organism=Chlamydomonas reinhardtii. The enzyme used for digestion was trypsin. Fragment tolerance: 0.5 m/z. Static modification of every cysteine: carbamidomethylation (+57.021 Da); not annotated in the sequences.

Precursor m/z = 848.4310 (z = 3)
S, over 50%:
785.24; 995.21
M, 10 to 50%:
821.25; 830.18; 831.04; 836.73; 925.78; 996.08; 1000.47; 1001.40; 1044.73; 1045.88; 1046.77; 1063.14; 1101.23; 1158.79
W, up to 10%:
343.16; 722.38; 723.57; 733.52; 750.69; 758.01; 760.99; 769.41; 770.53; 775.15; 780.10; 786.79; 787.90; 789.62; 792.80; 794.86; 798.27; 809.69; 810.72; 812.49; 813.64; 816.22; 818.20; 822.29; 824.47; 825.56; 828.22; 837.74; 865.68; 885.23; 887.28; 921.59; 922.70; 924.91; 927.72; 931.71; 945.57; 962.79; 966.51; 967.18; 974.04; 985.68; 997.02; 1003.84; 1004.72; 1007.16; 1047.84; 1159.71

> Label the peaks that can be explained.
722.38 y6, 821.25 y7 +V, 865.68 y16++, 995.21 y19++ +GSD, 1044.73 y20++ +V, 1101.23 y21++ +L, 1158.79 y22++ +D, 343.16 b3 +LND, 927.72 b9, 822.29 y7 iso1

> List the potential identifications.
- LNDLVGSDIGLHVGANFVTSFPDR, probability 99%

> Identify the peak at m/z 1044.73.
The ion at m/z 1044.73 is y20++, corresponding to the last 20 residues (VGSDIGLHVGANFVTSFPDR), charge 2+.

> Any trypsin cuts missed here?
No missed sites.

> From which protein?
Uncharacterized protein (CHLRE_16g695050v5, A0A2K3CS97), residues 541 to 564.